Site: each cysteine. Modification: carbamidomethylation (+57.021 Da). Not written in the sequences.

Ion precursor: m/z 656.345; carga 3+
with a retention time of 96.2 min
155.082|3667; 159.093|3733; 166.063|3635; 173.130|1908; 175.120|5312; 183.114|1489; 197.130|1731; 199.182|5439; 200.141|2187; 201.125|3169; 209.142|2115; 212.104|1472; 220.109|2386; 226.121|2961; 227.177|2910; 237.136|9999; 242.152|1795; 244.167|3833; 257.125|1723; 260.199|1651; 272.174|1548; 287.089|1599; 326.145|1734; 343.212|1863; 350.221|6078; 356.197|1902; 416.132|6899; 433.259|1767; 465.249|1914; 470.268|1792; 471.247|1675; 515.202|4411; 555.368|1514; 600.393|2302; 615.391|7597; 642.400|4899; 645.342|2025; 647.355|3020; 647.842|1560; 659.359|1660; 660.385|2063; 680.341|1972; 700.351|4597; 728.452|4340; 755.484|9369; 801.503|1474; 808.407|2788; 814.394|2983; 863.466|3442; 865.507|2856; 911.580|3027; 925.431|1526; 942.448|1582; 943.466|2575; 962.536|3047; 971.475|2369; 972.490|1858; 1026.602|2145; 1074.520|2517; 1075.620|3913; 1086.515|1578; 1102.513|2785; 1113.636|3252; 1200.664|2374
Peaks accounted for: none
Best candidate: unknown
Precursor neutral mass: 1966.013 Da

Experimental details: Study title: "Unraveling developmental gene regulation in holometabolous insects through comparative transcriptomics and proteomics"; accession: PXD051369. The sample analysed here came from Bombyx mori. The sample: material: whole animal; time: egg, freshly laid (white); stage: egg. Proteolytic enzyme: trypsin. Data were collected with HCD fragmentation on Orbitrap Exploris 480.